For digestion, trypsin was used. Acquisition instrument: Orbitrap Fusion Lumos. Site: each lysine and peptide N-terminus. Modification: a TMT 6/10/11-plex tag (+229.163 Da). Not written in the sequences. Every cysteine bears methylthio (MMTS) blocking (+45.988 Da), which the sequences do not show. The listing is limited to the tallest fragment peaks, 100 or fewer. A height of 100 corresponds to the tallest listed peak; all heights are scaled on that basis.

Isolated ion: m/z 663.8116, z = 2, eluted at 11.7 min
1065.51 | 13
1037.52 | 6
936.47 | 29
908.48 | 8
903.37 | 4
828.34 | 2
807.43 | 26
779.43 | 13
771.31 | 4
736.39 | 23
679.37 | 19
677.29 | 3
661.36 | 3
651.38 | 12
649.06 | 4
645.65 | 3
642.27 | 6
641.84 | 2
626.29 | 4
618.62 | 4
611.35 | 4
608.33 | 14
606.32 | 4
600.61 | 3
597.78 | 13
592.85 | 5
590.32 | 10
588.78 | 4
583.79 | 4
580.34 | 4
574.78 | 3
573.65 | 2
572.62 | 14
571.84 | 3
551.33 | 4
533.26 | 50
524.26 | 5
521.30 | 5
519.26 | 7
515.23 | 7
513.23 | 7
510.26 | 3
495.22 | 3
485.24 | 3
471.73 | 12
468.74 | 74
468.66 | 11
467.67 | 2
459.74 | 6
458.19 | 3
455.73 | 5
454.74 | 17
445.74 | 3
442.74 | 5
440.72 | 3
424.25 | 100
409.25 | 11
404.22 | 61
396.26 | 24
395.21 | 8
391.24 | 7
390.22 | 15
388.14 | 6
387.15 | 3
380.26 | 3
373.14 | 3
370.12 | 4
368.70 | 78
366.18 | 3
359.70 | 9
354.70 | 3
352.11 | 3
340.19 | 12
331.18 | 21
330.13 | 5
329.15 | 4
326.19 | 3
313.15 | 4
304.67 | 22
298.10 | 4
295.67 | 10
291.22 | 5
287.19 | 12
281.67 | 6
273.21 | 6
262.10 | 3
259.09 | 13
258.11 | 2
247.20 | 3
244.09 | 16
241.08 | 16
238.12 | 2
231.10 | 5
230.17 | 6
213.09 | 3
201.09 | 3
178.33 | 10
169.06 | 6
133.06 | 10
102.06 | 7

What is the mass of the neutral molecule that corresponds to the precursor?
By the relation M = (m/z − 1.00728) × 2, M is 1325.609 Da.

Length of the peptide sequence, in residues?
12 residues.

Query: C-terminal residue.
The residue is glycine (G).

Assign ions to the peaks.
y2 133.06; y3 262.10; y10 903.37; b1 287.19; b2 424.25; b3 521.30; b4 608.33; b5 679.37; b6 736.39; b6^2 368.70; b7 807.43; b7^2 404.22; b8 936.47; b8^2 468.74; b9 1065.51; b9^2 533.26; b10^2 597.78; b11^2 626.29; y3-H2O 244.09; y4-H2O 373.14; b4-H2O 590.32; b5-H2O 661.36; b6-H2O^2 359.70; b7-H2O^2 395.21; b8-H2O^2 459.74; b9-H2O^2 524.26; b10-H2O^2 588.78; a2 396.26; a4 580.34; a5 651.38; a7 779.43; a8 908.48; a9 1037.52; internal-AE 201.09; internal-EE-CO 231.10; internal-EE-H2O 241.08; internal-GAE 258.11; internal-EE 259.09; internal-PSAG 313.15; internal-AGAE 329.15; internal-AEE 330.13; internal-EEE-H2O 370.12; internal-GAEE 387.15; internal-EEE 388.14; internal-PSAGAE 513.23; imm. E 102.06; cleaved tag 230.17

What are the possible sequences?
GHPSAGAEEEGG - 99%

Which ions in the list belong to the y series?
y2, y3 and y10.

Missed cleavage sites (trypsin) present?
Missed sites: 0.

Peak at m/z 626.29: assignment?
What appears at m/z 626.29 is b11^2, namely the first 11 residues (GHPSAGAEEEG), charge 2+.

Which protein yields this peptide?
Eukaryotic translation initiation factor 3 subunit B (Eif3b, Q8JZQ9), residues 108 to 119.